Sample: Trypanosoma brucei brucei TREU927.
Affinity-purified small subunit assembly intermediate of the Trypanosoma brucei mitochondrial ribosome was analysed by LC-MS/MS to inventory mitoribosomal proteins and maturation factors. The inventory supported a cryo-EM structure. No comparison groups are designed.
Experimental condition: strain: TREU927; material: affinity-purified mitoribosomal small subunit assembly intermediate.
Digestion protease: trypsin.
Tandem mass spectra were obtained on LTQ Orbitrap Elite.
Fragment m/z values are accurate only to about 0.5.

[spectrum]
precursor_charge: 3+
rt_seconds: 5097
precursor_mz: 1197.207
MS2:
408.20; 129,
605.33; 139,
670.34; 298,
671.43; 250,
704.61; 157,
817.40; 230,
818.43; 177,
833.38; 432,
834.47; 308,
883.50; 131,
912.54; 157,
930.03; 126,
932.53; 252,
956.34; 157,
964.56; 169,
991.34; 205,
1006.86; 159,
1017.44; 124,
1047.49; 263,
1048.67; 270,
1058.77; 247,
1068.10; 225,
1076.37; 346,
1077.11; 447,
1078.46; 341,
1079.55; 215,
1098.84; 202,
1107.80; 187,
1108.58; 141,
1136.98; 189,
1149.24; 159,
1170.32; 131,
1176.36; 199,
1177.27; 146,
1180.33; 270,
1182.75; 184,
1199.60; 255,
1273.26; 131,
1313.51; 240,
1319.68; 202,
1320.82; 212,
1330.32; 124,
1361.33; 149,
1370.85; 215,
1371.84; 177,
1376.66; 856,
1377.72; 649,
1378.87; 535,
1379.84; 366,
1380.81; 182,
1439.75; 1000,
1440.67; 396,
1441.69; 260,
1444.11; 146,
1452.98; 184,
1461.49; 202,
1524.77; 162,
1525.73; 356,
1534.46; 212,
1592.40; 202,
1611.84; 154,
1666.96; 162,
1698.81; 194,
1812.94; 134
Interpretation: RDFWVLDDYNDPELNSSFGIQNMYFDNFK, confident
Formula: C164H225N39O51S | Calculated mass: 3588.5932 Da | Explained intensity: 42% | Backbone bonds with an ion: 14 of 28 | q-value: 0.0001 | From protein: Methyltransferase (Tb11.02.5100, Q384U7) | Position in protein: 105-133 | Organism: Trypanosoma brucei | Observed mass: 3588.599 Da | Order not fixed by the main ion series: R1-W4, Y9-D11, P12-F18, I20-Q21, N27-K29
Fragment assignments:
m/z 408.20: y3
m/z 605.33: b4
m/z 670.34: y5
m/z 817.40: b6
m/z 833.38: y6
m/z 932.53: b7
m/z 964.56: y7
m/z 1047.49: b8
m/z 1076.37: y18²⁺
m/z 1078.46: y8
m/z 1079.55: y8 M+1
m/z 1107.80: b18²⁺
m/z 1313.51: b22²⁺
m/z 1319.68: y10
m/z 1376.66: y11
m/z 1377.72: y11 M+1
m/z 1439.75: b11
m/z 1440.67: b11 M+1
m/z 1444.11: y24²⁺
m/z 1534.46: b25²⁺